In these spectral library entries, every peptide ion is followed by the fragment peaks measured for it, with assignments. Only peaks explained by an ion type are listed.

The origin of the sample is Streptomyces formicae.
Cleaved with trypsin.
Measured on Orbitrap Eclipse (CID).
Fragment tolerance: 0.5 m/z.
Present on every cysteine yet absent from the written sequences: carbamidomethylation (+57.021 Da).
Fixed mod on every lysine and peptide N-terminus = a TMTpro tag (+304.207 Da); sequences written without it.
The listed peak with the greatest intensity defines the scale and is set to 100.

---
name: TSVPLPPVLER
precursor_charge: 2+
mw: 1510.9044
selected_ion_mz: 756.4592
ms2:
  378.3: 2  # a1+
  406.2: 10  # b1+
  475.3: 3  # b2-H2O+
  493.3: 18  # b2+
  564.4: 13  # a3+
  574.3: 15  # b3-H2O+
  592.3: 51  # b3+
  593.3: 2  # b3+ isotope
  613.3: 2  # y5+
  689.5: 2  # b4+
  693.4: 8  # y6-NH3+
  694.4: 1  # y6-NH3+ isotope
  710.4: 24  # y6+
  711.3: 3  # y6+ isotope
  747.5: 19  # precursor-H2O++
  774.5: 2  # a5+
  802.5: 34  # b5+
  920.6: 100  # y8+
  921.5: 18  # y8+ isotope
  1019.7: 9  # y9+
  1095.6: 4  # b8+
  1106.6: 25  # y10+
  1107.5: 4  # y10+ isotope
  1337.8: 9  # b10+
  1338.8: 3  # b10+ isotope
Estimated probability: 99%

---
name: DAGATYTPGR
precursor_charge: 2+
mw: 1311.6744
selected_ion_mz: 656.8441
ms2:
  312.2: 18  # y3-NH3+
  329.1: 12  # y3+
  413.2: 4  # y4-NH3+
  420.2: 60  # b1+
  421.1: 3  # b1+ isotope
  430.2: 5  # y4+
  491.3: 10  # b2+
  548.3: 5  # b3+
  593.3: 4  # y5+
  619.3: 8  # b4+
  647.8: 72  # precursor-H2O++
  694.3: 6  # y6+
  702.3: 4  # b5-H2O+
  720.4: 8  # b5+
  765.3: 3  # y7+
  822.5: 12  # y8+
  865.5: 5  # b6-H2O+
  875.3: 2  # y9-H2O+
  883.4: 13  # b6+
  884.4: 2  # b6+ isotope
  893.5: 100  # y9+
  894.4: 13  # y9+ isotope
  966.5: 11  # b7-H2O+
  984.5: 50  # b7+
  1081.5: 6  # b8+
  1138.5: 11  # b9+
  1139.5: 6  # b9+ isotope
Estimated probability: 99%